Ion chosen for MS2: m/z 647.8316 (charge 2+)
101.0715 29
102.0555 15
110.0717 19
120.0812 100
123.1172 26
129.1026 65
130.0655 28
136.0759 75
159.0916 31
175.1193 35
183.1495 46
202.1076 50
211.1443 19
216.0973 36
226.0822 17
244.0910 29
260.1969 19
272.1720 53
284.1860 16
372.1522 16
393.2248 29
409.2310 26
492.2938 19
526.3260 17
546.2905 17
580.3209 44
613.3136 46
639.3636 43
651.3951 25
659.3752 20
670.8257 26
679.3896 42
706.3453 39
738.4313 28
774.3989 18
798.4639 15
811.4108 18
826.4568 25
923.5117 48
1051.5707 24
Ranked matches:
1) NEQGQVFVFAR [0.99]
Modified residues: none; Precursor error: +1.6 ppm; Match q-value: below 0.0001; Taxon: Ectocarpus siliculosus; Precursor neutral mass: 1293.649 Da
Peak annotations: 120.0812 (immonium F) | 923.5117 (y8) | 639.3636 (y5) | 216.0973 (a2) | 175.1193 (y1) | 244.0910 (b2) | 101.0715 (immonium Q) | 393.2248 (y3) | 738.4313 (y6) | 1051.5707 (y9) | 492.2938 (y4) | 226.0822 (b2-H2O) | 372.1522 (b3) | 102.0555 (immonium E)
Looks chimeric with: RTPPAGVFYQGWSATPIANGSLGHDIHHPR (5+), giving 272.1720 (y2) | 409.2310 (y3) | 546.2905 (y4) | 580.3209 (b6) | 659.3752 (y5) | 679.3896 (b7) | 774.3989 (y6) | 826.4568 (b8)

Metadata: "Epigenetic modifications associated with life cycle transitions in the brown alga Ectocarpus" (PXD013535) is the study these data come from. Source species: Ectocarpus siliculosus. Experimental condition: strain: Ec32; material: histones from isolated nuclei; extract: acid-extracted histones, SDS-PAGE gel band, protease digest. The sample was digested using trypsin. Fragmentation by HCD; spectra measured on Q Exactive HF-X.